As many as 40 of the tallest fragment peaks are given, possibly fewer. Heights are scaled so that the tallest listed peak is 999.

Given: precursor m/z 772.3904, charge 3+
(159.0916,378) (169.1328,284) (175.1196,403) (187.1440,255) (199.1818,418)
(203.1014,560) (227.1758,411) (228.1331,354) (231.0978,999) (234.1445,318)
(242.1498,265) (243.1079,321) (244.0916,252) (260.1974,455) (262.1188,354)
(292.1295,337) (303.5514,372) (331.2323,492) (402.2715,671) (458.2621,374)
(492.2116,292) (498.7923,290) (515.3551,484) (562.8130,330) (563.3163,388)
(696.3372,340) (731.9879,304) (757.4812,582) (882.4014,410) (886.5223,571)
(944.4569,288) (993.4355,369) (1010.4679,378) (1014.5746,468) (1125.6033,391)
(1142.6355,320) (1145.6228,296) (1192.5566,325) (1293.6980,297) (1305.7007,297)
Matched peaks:
| m/z | ion |
|---|---|
| 260.20 | y2 |
| 331.23 | y3 |
| 402.27 | y4 |
| 515.36 | y5 |
| 757.48 | y7 |
| 886.52 | y8 |
| 1014.57 | y9 |
| 1142.64 | y10 |
| 1305.70 | y11 |
| 231.10 | b2 |
| 492.21 | b4 |
| 1010.47 | b8 |
| 498.79 | y9-H2O^2 |
| 1125.60 | y10-NH3 |
| 562.81 | y10-H2O^2 |
| 563.32 | y10-NH3^2 |
| 993.44 | b8-NH3 |
| 203.10 | a2 |
| 199.18 | internal LL-CO |
| 227.18 | internal LL |
| 228.13 | internal NL |
| 243.11 | internal NQ |
| 262.12 | internal FN |
| 292.13 | internal QY |
Peptide candidates:
1) TEFNLNQYYQQEELLAAIK, 99%
Mods: none | Formula: C105H159N25O34 | Error: +0.5 ppm | Intensity explained: 67% | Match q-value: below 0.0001 | Taxon: Bos taurus | Order not fixed by the main ion series: T1-E2, F3-N4, L5-Y8, E13-L14, I18-K19

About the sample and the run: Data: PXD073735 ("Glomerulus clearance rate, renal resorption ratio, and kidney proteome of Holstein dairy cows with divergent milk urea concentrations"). Taxonomy: Bos taurus. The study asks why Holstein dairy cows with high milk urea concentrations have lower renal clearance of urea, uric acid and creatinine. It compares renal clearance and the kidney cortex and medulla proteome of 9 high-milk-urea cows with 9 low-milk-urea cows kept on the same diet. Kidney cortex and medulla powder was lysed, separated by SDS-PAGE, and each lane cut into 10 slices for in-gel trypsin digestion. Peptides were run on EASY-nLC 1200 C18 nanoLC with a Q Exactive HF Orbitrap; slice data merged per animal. Conditions of this sample: strain: German Holstein; material: kidney cortex and medulla; medium: total mixed ration, 15% crude protein. For digestion, trypsin was used. Mass spectrometer: Q Exactive HF.